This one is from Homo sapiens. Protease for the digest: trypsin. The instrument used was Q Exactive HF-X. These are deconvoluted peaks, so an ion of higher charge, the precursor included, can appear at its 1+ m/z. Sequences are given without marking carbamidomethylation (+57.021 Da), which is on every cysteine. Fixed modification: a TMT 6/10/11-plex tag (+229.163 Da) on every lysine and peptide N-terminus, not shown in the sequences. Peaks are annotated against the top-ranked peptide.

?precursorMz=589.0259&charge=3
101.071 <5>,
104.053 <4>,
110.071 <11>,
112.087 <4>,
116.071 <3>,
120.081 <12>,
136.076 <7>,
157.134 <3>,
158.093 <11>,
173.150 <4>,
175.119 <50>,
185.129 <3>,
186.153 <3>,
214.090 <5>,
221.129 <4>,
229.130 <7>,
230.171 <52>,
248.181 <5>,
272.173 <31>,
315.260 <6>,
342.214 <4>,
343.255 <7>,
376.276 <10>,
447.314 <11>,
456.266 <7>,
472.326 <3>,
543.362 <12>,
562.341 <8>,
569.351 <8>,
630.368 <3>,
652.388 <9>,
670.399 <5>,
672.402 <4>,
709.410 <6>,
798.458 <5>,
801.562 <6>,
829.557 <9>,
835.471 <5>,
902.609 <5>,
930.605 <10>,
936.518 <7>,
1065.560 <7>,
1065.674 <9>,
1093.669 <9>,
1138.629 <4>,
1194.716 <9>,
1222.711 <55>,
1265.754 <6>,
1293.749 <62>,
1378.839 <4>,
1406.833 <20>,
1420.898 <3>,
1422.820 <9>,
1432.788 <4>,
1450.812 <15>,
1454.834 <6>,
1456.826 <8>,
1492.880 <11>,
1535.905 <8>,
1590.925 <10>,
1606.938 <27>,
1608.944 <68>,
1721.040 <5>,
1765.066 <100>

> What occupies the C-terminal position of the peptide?
R, arginine.

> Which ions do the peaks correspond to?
[(175.12, "y1 +R"), (472.33, "y4 +LLA"), (543.36, "y5 +A"), (672.40, "y6 +E"), (835.47, "y7 +Y"), (936.52, "y8 +T"), (1065.56, "y9 +E"), (1422.82, "y10 +K"), (343.26, "b1 +L"), (829.56, "b3 +KE"), (930.61, "b4 +T"), (1093.67, "b5 +Y"), (1222.71, "b6 +E"), (1293.75, "b7 +A"), (1406.83, "b8 +L"), (158.09, "y1-17"), (229.13, "y2-17"), (342.21, "y3-17"), (315.26, "a1"), (801.56, "a3"), (902.61, "a4"), (1065.67, "a5"), (1194.72, "a6"), (1265.75, "a7"), (1378.84, "a8"), (1765.07, "prec"), (112.09, "immonium R-17"), (136.08, "immonium Y"), (230.17, "intact tag")]

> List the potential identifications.
LKETYEALLAR (0.99)

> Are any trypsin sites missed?
The missed-cleavage count is 1, with no cut after K2.

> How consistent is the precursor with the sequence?
The calculated m/z equals 589.0256; accordingly, the error equals +0.4 ppm.